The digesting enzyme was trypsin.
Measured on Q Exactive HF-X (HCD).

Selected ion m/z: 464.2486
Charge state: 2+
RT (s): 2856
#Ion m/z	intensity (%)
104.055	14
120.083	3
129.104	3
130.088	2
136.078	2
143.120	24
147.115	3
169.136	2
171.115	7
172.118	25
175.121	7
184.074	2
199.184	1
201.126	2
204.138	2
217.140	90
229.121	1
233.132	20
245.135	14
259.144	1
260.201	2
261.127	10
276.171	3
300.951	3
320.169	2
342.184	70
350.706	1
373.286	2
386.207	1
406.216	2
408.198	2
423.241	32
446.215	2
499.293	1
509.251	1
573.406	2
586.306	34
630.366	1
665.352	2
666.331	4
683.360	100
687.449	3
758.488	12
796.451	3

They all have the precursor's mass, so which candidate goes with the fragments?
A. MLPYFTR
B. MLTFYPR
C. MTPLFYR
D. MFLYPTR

MLPYFTR, candidate A.

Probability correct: 99%
Peak identities: 175.121: y1 +R; 276.171: y2 +T; 423.241: y3 +F; 586.306: y4 +Y; 683.360: y5 +P; 796.451: y6 +L; 245.135: b2 +ML; 259.144: y2-NH3; 406.216: y3-NH3; 665.352: y5-H2O; 666.331: y5-NH3; 217.140: a2; 233.132: internal PY-CO; 261.127: internal PY; 408.198: internal PYF; 104.055: M immonium; 120.083: F immonium; 136.078: Y immonium
Further peaks fit a co-eluting peptide: GIANSILIK (2+), giving 147.115: y1; 171.115: b2; 260.201: y2; 373.286: y3; 573.406: y5; 687.449: y6; 758.488: y7